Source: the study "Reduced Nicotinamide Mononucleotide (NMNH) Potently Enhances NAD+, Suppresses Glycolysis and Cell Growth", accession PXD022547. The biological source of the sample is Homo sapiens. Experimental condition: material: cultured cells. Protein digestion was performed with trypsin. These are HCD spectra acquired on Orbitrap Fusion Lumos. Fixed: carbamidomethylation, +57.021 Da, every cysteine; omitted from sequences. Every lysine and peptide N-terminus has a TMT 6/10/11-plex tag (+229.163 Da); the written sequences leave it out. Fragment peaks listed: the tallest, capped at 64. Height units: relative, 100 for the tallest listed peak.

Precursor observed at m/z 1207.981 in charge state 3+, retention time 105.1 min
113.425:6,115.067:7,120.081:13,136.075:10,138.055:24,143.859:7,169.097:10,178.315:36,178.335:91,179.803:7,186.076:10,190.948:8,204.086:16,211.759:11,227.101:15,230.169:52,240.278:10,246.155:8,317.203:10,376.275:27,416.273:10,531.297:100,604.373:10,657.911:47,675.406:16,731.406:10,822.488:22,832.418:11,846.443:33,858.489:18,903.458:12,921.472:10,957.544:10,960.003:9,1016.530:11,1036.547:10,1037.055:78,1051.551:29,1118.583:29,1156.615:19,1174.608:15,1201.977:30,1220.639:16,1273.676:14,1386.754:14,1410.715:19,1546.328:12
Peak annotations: 376.275 y1 +K | 858.489 y5 | 957.544 y6 +V | 657.911 y7^2 +K | 822.488 y10^2 +TLD | 960.003 y12^2 +CD | 1037.055 y14^2 +PG | 1118.583 y15^2 +Y | 1546.328 y24^2 | 317.203 b1 +S | 416.273 b2 +V | 531.297 b3 +N[Deamidated] | 731.406 b5 +SL | 846.443 b6 +D | 903.458 b7 +G | 1016.530 b8 +L | 1174.608 b10 +AS | 1273.676 b11 +V | 1386.754 b12 +L | 1156.615 b10-H2O | 1201.977 precursor-H2O^3 | 120.081 imm(F) | 136.075 imm(Y) | 230.169 intact tag
Proposed sequence: SVN[Deamidated]SLDGLASVLYPGCDTLDKVFTYAK
How sure: 99%
Other possibilities: none close
Modifications: deamidation on N3 | Chemical formula: C155[13C]12H264N33[15N]3O50S | Matched intensity: 61% | Protein match: Fatty acid CoA ligase Acsl3 (ACSL3, O95573) | Location: 70-96 | Protein's organism: Homo sapiens | Measured neutral mass: 3620.921 Da